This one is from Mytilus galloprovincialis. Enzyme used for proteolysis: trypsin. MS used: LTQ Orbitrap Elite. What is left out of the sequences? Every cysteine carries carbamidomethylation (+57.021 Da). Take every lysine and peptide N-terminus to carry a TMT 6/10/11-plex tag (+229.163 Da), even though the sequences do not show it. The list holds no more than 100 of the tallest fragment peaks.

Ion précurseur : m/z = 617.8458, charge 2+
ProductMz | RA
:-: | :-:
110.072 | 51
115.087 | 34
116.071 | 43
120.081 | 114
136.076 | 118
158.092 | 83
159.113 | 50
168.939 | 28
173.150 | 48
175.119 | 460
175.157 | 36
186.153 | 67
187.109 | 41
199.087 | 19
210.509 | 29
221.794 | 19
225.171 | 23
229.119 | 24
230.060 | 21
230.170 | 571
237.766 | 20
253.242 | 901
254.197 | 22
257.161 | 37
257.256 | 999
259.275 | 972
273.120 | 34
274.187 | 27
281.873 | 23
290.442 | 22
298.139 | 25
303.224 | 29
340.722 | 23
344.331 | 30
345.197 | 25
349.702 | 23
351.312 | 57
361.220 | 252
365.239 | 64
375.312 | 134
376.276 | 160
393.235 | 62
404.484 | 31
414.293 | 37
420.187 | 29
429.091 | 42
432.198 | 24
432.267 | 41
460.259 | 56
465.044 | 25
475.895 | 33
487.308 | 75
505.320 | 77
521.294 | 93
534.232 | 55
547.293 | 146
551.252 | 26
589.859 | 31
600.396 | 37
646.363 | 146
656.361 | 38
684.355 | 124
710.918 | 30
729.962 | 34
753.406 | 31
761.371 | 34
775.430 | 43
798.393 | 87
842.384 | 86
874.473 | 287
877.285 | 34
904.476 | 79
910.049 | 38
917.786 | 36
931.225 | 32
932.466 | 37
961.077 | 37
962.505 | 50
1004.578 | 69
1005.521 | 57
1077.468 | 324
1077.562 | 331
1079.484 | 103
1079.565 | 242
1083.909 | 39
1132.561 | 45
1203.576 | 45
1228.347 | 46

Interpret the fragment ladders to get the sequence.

The precursor has m/z 617.8458 and charge 2+, which gives a neutral mass of 1233.677 Da.

From a start of water plus a proton (19.018), the y ions read from the C-terminal end:
y1 175.119: +156.101 = R
y2 274.187: +99.068 = V
y3 361.220: +87.033 = S
y(n) 775.430: +414.210 = a gap of unknown composition
y(n) 904.476: +129.046 = E
Gap from the last y ion to MH+: 330.21 = T with the terminal +229.16

b series, reading in from the N-terminus, initial value a proton (1.007):
b2 460.259: +459.252 = a gap (could be E + T, after taking off the terminal +229.16, in either order)
b3 547.293: +87.034 = S
b4 646.363: +99.070 = V
b6 874.473: +228.110 = a gap (could be D + L/I, or E + V, or M + P, in either order)
What is left from the last b ion to MH+ less water: 342.20 = a gap of unknown composition

The steps fix TESV{228.110}SVR, where a mass stands for residues that they leave open.

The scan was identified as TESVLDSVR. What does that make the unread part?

The gap of 228.110 is LD, calculated 228.111.
Whole peptide: calculated 1233.677 Da, measured 1233.677.

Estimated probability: 0.99
Assignments:
ion	m/z
whole tag	230.170
y1	175.119
b6	874.473
y3	361.220
b3	547.293
b4	646.363
y1-NH3	158.092
y8	904.476
b2	460.259
y7	775.430
a2	432.267
y2-NH3	257.161
a1	303.224
y2	274.187